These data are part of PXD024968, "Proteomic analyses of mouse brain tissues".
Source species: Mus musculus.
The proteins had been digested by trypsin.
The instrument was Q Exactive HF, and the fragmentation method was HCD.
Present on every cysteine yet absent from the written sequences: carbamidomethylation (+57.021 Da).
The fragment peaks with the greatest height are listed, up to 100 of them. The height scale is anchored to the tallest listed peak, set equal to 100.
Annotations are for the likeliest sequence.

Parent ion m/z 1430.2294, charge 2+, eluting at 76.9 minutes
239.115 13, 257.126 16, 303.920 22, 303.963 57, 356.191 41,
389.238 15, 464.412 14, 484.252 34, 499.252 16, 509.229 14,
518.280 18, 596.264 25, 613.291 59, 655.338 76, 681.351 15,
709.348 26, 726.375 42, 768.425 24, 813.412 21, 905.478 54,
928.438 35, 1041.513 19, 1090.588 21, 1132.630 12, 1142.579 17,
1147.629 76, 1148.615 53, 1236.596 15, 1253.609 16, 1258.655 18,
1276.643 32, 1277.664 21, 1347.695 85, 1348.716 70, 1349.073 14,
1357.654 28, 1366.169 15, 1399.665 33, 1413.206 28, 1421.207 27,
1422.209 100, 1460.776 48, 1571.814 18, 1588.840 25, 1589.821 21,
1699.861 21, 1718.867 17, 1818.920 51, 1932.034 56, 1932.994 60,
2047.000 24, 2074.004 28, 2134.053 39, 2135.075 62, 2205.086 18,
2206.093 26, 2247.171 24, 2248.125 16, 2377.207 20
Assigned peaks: y3 +LEK = 389.238; y4 +E = 518.280; y5 +H = 655.338; y6 +I = 768.425; y7 +H = 905.478; y9 +GK = 1090.588; y10 +G = 1147.629; y11 +E = 1276.643; y12 +A = 1347.695; y13 +I = 1460.776; y14 +Q = 1588.840; y16 +TE = 1818.920; y17 +L = 1932.034; y19 +SD = 2134.053; y20 +I = 2247.171; b3 +NLQ = 356.191; b4 +Q = 484.252; b5 +E = 613.291; b6 +I = 726.375; b7 +S = 813.412; b8 +D = 928.438; b9 +L = 1041.513; b10 +T = 1142.579; b12 +EQ = 1399.665; b20 = 2205.086; y11-H2O = 1258.655; y14-NH3 = 1571.814; y15-H2O = 1699.861; b5-NH3 = 596.264; b6-NH3 = 709.348; b11-H2O = 1253.609; b19-H2O = 2074.004; precursor-H2O^2 = 1421.207; int QQ = 257.126; int LQQE = 499.252; b20 iso1 = 2206.093
ID: NLQQEISDLTEQIAEGGKHIHELEK (near certain, 99%)
Mods: none
Elemental formula: C122H199N35O44
Monoisotopic mass: 2858.4410 Da
Share of listed intensity explained: 63%
Backbone bonds with an ion: 19 of 24
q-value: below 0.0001
Measured neutral mass: 2858.444 Da
Order not shown by the fragments: N1-Q3, G17-K18, L23-K25